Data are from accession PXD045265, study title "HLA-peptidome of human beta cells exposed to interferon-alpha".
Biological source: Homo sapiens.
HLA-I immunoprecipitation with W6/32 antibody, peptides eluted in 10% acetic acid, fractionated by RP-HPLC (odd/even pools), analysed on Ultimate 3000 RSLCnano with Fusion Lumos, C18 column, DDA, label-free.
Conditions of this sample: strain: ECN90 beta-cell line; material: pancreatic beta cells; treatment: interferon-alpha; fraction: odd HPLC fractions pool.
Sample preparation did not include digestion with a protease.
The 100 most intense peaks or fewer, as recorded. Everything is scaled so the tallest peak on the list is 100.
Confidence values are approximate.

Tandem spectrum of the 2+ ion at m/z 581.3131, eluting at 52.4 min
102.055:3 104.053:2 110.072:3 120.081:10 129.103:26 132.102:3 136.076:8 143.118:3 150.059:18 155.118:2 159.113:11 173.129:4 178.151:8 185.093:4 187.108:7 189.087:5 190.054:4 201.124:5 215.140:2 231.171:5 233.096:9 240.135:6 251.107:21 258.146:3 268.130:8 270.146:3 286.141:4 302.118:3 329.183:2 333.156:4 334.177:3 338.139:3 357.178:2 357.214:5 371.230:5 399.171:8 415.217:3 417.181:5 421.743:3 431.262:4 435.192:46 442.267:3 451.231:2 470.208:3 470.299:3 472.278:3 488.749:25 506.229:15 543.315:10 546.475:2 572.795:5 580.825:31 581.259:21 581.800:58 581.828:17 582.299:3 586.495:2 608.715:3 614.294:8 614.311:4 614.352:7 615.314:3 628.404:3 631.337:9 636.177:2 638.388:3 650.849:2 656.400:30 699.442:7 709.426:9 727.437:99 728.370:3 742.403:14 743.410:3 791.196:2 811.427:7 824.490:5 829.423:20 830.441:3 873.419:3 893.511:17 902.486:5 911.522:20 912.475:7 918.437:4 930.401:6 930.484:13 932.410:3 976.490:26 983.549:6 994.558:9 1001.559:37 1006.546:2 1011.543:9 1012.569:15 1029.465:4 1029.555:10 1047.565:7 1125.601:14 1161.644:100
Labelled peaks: 150.059 = y1 +M | 251.107 = y2 +T | 338.139 = y3 +S | 435.192 = y4 +P | 506.229 = y5 +A | 258.146 = b2 +KE | 371.230 = b3 +I | 472.278 = b4 +T | 543.315 = b5 +A | 656.400 = b6 +L | 727.437 = b7 +A | 824.490 = b8 +P | 911.522 = b9 +S | 1012.569 = b10 +T | 233.096 = y2-H2O | 417.181 = y4-H2O | 240.135 = b2-H2O | 638.388 = b6-H2O | 709.426 = b7-H2O | 893.511 = b9-H2O | 994.558 = b10-H2O | 628.404 = a6 | 699.442 = a7 | 268.130 = int(PST-H2O) | 286.141 = int(PST) | 357.178 = int(APST) | 357.214 = int(TALA) | 415.217 = int(EITA) | 102.055 = imm. E | 104.053 = imm. M
Possible peptides: {"KEITALAPSTM": "near certain, 99%"}
Mods: none | Formula: C50H88N12O17S | Monoisotopic mass: 1160.6111 Da | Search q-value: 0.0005 | Precursor neutral mass: 1160.612 Da | Residues whose order the peaks leave open: K1-E2